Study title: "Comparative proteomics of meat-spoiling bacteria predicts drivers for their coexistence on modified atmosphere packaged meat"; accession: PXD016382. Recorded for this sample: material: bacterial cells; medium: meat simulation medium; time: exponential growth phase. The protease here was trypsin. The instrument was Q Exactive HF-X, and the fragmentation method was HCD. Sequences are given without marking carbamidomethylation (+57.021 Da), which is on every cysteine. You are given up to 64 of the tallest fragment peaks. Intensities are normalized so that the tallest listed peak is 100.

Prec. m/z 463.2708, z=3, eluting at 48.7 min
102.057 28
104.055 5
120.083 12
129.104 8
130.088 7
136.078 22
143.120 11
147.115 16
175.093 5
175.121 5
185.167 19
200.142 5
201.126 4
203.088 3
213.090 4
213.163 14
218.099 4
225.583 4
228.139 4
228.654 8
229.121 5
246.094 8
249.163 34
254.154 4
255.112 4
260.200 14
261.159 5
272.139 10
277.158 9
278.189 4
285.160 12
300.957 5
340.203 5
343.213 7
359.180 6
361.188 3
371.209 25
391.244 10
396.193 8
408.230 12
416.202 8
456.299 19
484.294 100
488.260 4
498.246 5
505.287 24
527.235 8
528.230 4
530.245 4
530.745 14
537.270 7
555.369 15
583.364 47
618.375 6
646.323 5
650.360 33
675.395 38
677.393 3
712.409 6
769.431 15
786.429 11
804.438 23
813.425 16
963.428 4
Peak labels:
  147.115 y1
  260.200 y2
  391.244 y3
  505.287 y4
  618.375 y5
  675.395 y6
  804.438 y7
  272.139 b2
  371.209 b3
  484.294 b4
  583.364 b5
  712.409 b6
  769.431 b7
  129.104 y1-18
  130.088 y1-17
  488.260 y4-17
  786.429 y7-18
  255.112 b2-17
  343.213 a3
  456.299 a4
  555.369 a5
  185.167 internal-VI-28
  200.142 internal-IN-28
  201.126 internal-VE-28
  213.163 internal-VI
  218.099 internal-NM-28
  228.139 internal-IN
  229.121 internal-VE
  246.094 internal-NM
  285.160 internal-GIN
  359.180 internal-INM
  416.202 internal-GINM
  102.057 E immonium
  104.055 M immonium
Interpretation: DRVIVEGINMIK isolated at M+1 [highly likely]
PTMs: none; Molecular formula: C60H107N17O18S; Calculated mass: 1385.7701 Da; Share of listed intensity explained: 66%; Cleavages seen: 10 of 11; Observed mass: 1386.791 Da (M+1 peak)